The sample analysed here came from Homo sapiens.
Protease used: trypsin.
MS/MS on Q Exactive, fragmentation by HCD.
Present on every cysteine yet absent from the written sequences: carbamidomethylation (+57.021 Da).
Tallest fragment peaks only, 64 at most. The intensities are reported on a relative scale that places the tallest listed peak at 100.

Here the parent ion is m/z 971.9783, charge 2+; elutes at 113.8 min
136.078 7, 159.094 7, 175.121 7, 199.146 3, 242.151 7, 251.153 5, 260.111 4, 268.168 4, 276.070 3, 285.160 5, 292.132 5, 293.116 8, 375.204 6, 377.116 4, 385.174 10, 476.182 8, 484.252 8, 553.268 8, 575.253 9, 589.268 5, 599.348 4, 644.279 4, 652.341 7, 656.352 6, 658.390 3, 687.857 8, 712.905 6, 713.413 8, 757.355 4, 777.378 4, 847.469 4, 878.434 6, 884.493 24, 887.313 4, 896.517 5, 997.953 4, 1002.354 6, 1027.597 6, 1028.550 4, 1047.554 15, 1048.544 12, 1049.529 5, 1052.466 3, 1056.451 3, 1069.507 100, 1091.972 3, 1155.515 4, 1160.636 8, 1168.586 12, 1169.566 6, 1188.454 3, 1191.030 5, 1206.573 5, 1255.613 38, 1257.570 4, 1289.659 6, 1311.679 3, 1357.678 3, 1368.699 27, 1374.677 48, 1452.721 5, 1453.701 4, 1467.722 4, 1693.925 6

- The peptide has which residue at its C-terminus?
  R (arginine).

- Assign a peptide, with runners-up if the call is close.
  VTDCVISVPSFFTDAER
Match probability: 99%

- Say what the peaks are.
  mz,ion
175.121,y1
375.204,y3
1069.507,y9
1168.586,y10
1255.613,y11
1368.699,y12
476.182,b4
575.253,b5
1453.701,b13
1052.466,y9-NH3
757.355,b7-H2O
377.116,internal TDC

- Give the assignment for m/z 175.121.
  Assignment for m/z 175.121: y1, i.e. the last residue (R), charge 1+.